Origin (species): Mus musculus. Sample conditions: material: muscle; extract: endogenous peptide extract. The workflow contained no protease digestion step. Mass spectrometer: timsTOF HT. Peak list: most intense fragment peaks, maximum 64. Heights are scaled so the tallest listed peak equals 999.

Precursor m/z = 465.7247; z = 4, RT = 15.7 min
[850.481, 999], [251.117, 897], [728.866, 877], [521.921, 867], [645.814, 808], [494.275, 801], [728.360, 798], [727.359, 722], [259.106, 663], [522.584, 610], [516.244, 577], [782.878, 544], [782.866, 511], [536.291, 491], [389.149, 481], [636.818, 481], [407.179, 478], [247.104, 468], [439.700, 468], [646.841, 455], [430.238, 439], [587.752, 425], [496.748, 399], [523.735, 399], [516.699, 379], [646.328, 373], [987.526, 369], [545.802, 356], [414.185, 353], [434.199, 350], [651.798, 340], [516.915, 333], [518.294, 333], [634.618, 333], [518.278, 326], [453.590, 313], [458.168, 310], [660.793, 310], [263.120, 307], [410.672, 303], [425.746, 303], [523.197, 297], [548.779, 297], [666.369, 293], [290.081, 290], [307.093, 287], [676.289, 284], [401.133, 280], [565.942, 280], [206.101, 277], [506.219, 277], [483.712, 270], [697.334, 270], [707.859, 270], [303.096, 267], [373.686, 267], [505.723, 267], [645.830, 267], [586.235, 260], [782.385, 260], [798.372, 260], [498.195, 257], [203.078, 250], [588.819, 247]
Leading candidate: MFQYDSTHGKFNGTVK (90%)
Modified residues: none
Calculated monoisotopic mass: 1858.8672 Da
Error: +1.3 ppm
Bonds covered: 5 of 15
Residues the ladder does not order: M1-Q3, D5-T7, G9-F11, N12-K16
Explained peaks: a_2 251.117, b_3 407.179, y_8++ 425.746, y_9++ 494.275, y_5 518.294, y_10-NH3++ 536.291, y_12-H2O++ 636.818, y_12++ 645.830, y_12++ 13C 646.328, y_13++ 727.359, y_14-H2O++ 782.385, y_14-NH3++ 782.878, y_8 850.481, y_9 987.526